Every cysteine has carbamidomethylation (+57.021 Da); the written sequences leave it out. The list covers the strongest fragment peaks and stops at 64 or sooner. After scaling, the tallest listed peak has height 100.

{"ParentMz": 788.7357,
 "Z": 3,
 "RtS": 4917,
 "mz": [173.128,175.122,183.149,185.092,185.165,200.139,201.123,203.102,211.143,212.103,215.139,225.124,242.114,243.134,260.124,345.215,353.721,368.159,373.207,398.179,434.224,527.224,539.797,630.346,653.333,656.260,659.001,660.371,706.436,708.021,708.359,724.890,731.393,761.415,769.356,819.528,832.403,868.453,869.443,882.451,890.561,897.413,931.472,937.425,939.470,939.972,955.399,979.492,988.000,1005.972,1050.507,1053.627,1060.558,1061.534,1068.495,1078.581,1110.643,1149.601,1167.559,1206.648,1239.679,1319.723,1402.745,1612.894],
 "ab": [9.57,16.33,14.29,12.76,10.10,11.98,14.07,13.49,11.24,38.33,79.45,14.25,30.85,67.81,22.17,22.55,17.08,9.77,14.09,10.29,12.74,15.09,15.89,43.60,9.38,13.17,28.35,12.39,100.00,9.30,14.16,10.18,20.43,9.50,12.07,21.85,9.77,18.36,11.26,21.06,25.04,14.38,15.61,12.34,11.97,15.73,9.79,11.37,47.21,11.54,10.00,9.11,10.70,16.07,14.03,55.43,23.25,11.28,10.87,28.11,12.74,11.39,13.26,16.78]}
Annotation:
173.128: internal VT-CO
183.149: internal PL-CO
201.123: internal VT
211.143: internal PL
212.103: internal PN
215.139: a2
225.124: b2-H2O
243.134: b2
398.179: internal PNW
434.224: y4
527.224: internal PNWE
539.797: y10^2
630.346: y6
659.001: y18^3
660.371: y13^2
708.021: y19^3
708.359: y19^3 iso1
724.890: y14^2
731.393: y7
769.356: internal PNWEEL
868.453: y8
882.451: y16^2
939.470: y17^2
939.972: y17^2 iso1
979.492: y18-NH3^2
988.000: y18^2
1061.534: y19^2
1078.581: y10
1206.648: y12
1319.723: y13
Call: ELFPNWEELGAPLHTPVTADK - very high, 99%
Modifications: none | Elemental formula: C109H162N26O33 | Mass error: +2.3 ppm | Bonds covered: 12 of 20 | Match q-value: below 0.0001 | Source protein: Electron transfer flavoprotein-ubiquinone oxidoreductase (100119918, A0A7M7G514) | Position in protein: 115-135 | Taxon: Nasonia vitripennis | Order taken from the database: E1-L2, W6-E7, G10-A11, P12-L13, P16-V17, T18-K21

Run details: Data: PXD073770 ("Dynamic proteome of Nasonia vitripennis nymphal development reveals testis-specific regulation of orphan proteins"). The specimen is from Nasonia vitripennis. The digest was prepared with trypsin. Spectra from Q Exactive HF.